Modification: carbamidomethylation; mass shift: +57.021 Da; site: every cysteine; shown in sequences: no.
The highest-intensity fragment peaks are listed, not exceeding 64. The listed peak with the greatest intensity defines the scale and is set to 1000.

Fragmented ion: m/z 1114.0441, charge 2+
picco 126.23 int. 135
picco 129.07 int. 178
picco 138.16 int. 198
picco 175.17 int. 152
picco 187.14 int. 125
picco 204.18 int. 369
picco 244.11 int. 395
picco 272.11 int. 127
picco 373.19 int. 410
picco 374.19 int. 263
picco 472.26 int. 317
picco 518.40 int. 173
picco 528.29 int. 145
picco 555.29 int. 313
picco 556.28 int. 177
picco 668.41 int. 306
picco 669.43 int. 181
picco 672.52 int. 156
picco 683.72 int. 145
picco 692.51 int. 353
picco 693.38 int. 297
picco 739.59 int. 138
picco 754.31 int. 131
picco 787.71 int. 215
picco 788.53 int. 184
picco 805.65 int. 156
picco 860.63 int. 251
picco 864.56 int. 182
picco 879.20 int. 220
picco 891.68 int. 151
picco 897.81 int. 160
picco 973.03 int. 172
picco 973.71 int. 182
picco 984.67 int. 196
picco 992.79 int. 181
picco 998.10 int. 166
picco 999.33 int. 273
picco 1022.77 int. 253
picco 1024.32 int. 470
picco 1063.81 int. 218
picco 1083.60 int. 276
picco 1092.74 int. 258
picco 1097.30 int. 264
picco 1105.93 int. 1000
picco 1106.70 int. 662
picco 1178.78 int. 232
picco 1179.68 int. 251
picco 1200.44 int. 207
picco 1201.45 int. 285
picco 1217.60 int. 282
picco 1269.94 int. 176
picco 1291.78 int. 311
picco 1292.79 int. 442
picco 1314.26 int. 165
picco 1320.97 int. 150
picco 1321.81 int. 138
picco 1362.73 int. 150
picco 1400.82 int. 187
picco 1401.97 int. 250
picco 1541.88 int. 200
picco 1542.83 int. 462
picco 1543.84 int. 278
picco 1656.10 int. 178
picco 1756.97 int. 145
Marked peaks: 175.17 (y1), 244.11 (b2), 373.19 (b3), 472.26 (b4), 555.29 (b5-H2O), 668.41 (b6-H2O), 692.51 (y5), 805.65 (y6), 992.79 (y16^2+), 1105.93 (prec-NH3^2+), 1291.78 (y10), 1541.88 (y12)
What it could be:
1. NEEVTISYIDEELPYKER (99%)
Modified residues: none; Molecular formula: C98H151N23O36; Intensity explained: 26%; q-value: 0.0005; Measured neutral mass: 2226.074 Da; Order not shown by the fragments: N1-E2, T5-I6, S7-Y8, I9-E12, P14-E17

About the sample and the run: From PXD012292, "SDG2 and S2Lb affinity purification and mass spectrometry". This one is from Arabidopsis thaliana. Affinity purification-mass spectrometry was used to identify proteins interacting with the Arabidopsis histone H3K4 methyltransferase SDG2 and the COMPASS-like subunit S2Lb. Immunoprecipitates from myc-SDG2 and S2Lb-GFP expressing seedlings were compared with wild-type seedling controls across biological replicates. Conditions of this sample: material: seedlings; time: 10 days old. The peptides result from digestion with trypsin. The instrument used was Orbitrap Fusion. Fragment m/z values are accurate only to about 0.5.